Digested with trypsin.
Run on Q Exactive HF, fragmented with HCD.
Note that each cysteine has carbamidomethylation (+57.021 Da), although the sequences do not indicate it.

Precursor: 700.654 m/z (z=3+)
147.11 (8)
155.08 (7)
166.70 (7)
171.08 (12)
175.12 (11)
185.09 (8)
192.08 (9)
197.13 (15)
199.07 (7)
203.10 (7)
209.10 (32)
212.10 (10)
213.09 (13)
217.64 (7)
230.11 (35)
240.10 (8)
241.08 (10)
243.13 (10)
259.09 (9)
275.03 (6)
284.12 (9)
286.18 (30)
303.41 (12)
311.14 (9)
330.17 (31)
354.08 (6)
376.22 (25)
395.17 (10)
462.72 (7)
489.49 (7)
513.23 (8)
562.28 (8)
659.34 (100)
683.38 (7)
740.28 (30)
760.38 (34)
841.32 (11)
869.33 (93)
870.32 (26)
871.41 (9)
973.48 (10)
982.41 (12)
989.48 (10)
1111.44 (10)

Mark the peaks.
[(147.11, "y1 +K"), (376.22, "y3 +TQ"), (562.28, "y5 +GE"), (659.34, "y6 +P"), (330.17, "y6++"), (760.38, "y7 +T"), (989.48, "y9 +TQ"), (209.10, "b2 +AH"), (395.17, "b4 +GE"), (740.28, "b7 +SEE"), (869.33, "b8 +E"), (982.41, "b9 +I"), (871.41, "y8-NH3"), (155.08, "internal PG"), (212.10, "internal TQ-H2O"), (230.11, "internal TQ"), (241.08, "internal EE-H2O"), (243.13, "internal EI"), (259.09, "internal EE"), (284.12, "internal PGE"), (513.23, "internal PGETQ")]

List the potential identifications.
AHGESEEEIETQTPGETQK (99%)

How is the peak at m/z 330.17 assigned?
m/z 330.17, ion y6++, the last 6 residues (PGETQK), charge 2+.

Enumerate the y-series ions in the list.
y1, y3, y5, y6, y7 and y9.